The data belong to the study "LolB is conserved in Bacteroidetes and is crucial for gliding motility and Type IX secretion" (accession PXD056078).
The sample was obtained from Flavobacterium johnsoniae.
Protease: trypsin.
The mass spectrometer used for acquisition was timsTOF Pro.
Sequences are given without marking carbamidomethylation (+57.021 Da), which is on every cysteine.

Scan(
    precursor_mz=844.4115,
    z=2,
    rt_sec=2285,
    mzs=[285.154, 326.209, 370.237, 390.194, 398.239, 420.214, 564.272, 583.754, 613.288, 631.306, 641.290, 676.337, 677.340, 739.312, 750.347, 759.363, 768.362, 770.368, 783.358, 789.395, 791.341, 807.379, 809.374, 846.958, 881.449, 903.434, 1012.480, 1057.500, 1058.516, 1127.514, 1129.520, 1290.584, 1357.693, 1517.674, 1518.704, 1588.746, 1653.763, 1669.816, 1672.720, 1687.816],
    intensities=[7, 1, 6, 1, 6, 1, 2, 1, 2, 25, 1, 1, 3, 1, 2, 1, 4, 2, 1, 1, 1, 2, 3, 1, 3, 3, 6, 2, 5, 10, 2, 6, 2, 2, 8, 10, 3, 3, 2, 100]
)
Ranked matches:
  VANLYDMLHPNASDK (confidence 99%)
Calculated monoisotopic mass: 1686.8036 Da
Bond coverage: 10 of 14
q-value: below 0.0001
Precursor neutral mass: 1686.808 Da
Residues whose order the peaks leave open: P10-N11, A12-K15
Peak assignments:
1687.816,parent
631.306,y6
1127.514,y10
1588.746,y14
285.154,b3
1290.584,y11
1012.480,y9
398.239,b4
768.362,y7
881.449,y8
903.434,b8-NH3
750.347,y7-H2O
1057.500,b9
564.272,y10^2
807.379,b7
613.288,y6-H2O
420.214,y4
759.363,y13^2
676.337,b6